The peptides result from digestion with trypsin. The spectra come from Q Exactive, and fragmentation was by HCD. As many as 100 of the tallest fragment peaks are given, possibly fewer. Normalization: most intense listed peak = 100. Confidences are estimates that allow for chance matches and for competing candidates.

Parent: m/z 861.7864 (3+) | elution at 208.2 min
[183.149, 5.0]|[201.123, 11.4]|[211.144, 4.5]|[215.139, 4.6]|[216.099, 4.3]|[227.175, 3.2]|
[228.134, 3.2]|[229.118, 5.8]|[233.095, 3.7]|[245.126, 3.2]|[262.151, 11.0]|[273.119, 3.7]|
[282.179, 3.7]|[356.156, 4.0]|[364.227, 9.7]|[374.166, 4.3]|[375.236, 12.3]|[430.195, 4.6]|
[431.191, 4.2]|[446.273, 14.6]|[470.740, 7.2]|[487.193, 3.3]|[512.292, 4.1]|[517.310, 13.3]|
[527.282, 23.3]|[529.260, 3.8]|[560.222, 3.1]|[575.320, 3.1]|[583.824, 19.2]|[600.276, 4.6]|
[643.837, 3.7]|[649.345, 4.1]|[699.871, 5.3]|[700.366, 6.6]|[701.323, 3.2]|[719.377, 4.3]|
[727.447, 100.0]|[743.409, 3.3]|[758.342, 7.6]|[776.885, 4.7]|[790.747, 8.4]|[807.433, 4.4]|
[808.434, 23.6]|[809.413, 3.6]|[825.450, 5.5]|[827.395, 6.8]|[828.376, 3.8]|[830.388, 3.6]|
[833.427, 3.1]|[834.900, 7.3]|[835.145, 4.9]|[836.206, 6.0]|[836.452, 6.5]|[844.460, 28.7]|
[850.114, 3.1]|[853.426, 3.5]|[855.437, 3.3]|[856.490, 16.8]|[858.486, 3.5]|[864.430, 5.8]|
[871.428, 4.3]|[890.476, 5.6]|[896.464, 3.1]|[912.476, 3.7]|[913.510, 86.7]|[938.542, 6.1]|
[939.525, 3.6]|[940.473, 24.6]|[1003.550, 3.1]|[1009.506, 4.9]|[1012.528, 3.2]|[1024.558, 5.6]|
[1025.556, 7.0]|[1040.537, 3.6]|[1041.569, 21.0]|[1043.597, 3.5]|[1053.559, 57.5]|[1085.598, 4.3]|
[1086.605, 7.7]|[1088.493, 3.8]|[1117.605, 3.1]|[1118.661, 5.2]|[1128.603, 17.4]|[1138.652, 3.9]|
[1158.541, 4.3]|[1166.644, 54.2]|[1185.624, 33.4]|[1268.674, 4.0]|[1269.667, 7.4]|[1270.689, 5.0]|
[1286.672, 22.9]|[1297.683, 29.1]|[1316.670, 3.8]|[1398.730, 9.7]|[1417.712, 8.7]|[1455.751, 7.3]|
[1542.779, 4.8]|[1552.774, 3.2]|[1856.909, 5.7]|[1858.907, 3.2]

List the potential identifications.
DLPDRETLLLMTGSQGEPLAALSR
Chance of being right: 99%
Also possible: none in contention

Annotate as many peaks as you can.
ion	m/z
internal LP-CO	183.149
a2	201.123
internal LP	211.144
internal TL	215.139
internal SQ	216.099
internal LL	227.175
b2	229.118
internal MT	233.095
y2-NH3	245.126
y2	262.151
internal GSQ	273.119
internal PLA	282.179
y7++	364.227
internal TGSQ	374.166
y3	375.236
y4	446.273
b8++	470.740
y5	517.310
b9++	527.282
b10++	583.824
y13++	643.837
b11++	649.345
b12++	699.871
b12++ 13C	700.366
b13-H2O++	719.377
y7	727.447
b7	827.395
b16-H2O++	855.437
y8	856.490
b16++	864.430
a8	912.476
y9	913.510
b8	940.473
a9	1025.556
y10	1041.569
b9	1053.559
y11	1128.603
a10	1138.652
b10	1166.644
y12	1185.624
y13	1286.672
b11	1297.683
b12	1398.730
y14	1417.712
b13	1455.751
b14	1542.779
b17	1856.909

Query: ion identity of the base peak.
m/z 727.447: y7, the last 7 residues (PLAALSR), charge 1+.

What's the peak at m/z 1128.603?
mz=1128.603; ion=y11; description=the last 11 residues (SQGEPLAALSR), charge 1+